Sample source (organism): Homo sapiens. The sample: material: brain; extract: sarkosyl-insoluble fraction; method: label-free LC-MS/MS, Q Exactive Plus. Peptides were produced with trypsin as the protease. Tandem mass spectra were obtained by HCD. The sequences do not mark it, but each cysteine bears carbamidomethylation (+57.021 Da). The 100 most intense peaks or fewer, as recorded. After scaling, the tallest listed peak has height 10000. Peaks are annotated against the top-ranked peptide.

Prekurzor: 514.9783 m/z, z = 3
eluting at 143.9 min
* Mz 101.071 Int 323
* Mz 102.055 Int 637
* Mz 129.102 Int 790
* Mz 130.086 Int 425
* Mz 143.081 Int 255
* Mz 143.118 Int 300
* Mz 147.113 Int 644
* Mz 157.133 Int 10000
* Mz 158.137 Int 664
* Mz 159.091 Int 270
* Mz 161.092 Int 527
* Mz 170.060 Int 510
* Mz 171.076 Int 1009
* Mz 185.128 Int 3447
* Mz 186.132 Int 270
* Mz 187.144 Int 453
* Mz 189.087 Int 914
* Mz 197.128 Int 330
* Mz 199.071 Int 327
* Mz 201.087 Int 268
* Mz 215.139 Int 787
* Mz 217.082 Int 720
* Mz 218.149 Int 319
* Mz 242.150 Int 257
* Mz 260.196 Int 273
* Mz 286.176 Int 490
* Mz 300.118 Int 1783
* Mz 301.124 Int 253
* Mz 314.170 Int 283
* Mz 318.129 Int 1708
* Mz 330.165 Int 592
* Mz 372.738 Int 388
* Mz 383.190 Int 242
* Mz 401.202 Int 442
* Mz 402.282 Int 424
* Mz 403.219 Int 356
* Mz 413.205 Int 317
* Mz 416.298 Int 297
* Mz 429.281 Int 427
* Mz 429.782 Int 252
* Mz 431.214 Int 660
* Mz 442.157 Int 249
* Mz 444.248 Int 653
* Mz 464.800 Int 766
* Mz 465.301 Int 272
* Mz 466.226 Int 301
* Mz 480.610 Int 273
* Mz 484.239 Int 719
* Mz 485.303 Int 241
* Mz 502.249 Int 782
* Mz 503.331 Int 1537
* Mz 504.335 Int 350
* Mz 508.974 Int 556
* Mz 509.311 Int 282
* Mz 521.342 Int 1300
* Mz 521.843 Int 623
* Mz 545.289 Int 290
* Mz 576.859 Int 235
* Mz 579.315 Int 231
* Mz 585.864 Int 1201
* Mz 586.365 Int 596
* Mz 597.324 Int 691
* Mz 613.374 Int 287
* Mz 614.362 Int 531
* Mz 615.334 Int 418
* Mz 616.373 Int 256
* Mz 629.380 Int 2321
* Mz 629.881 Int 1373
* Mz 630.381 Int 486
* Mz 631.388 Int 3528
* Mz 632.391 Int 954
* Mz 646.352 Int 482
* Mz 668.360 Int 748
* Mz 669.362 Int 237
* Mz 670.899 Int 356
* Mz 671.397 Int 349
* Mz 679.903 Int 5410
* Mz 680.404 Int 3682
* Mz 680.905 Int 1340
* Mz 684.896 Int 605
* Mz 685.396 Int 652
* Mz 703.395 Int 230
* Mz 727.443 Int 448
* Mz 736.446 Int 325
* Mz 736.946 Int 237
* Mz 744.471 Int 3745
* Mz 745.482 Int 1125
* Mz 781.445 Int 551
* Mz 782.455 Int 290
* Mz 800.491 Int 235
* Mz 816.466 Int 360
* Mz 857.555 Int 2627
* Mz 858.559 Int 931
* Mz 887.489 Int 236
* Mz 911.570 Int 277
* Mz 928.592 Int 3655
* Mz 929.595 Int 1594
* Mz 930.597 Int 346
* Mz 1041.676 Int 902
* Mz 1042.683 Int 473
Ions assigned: y1 (147.113); y2 (260.196); y3 (416.298); y4 (503.331); y5 (631.388); y6 (744.471); y6++ (372.738); y7 (857.555); y7++ (429.281); y8 (928.592); y8++ (464.800); y9 (1041.676); y9++ (521.342); y10++ (585.864); y11++ (629.380); y12++ (679.903); y13++ (736.446); b2 (185.128); b3 (286.176); b5 (502.249); b6 (615.334); y1-H2O (129.102); y1-NH3 (130.086); y5-H2O (613.374); y5-NH3 (614.362); y6-NH3 (727.443); y8-NH3 (911.570); y10-H2O++ (576.859); y12-H2O++ (670.899); b5-H2O (484.239); b6-H2O (597.324); b7-H2O (668.360); b8-H2O (781.445); a2 (157.133); p-H2O+++ (508.974); internal-TS-CO (161.092); internal-TS-H2O (171.076); internal-LT-CO (187.144); internal-TS (189.087); internal-LT-H2O (197.128); internal-SE-H2O (199.071); internal-LT (215.139); internal-SE (217.082); internal-LQ (242.150); internal-TSE-H2O (300.118); internal-EIA (314.170); internal-TSE (318.129); internal-SEI (330.165); internal-SEIA (401.202); internal-LTSE (431.214); Imm-Q (101.071); Imm-E (102.055); a2 iso1 (158.137); b2 iso1 (186.132); internal-TSE-H2O iso1 (301.124); y7++ iso1 (429.782); y8++ iso1 (465.301); y4 iso1 (504.335); p-H2O+++ iso1 (509.311); y9++ iso1 (521.843); y10++ iso1 (586.365); y11++ iso1 (629.881); y11++ iso2 (630.381); y5 iso1 (632.391); b7-H2O iso1 (669.362); y12-H2O++ iso1 (671.397); y12++ iso1 (680.404); y12++ iso2 (680.905); y13++ iso1 (736.946); b8-H2O iso1 (782.455); y7 iso1 (858.559); y8 iso1 (929.595); y8 iso2 (930.597); y9 iso1 (1042.683)
Peptide matches:
  ALTSEIALLQSRLK 99%
Modified residues: none | Molecular formula: C68H123N19O21 | Calculated monoisotopic mass: 1541.9141 Da | Precursor error: -0.7 ppm | Share of listed intensity explained: 89% | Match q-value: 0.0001 | Neutral mass: 1541.913 Da | Stretches of unproven order: none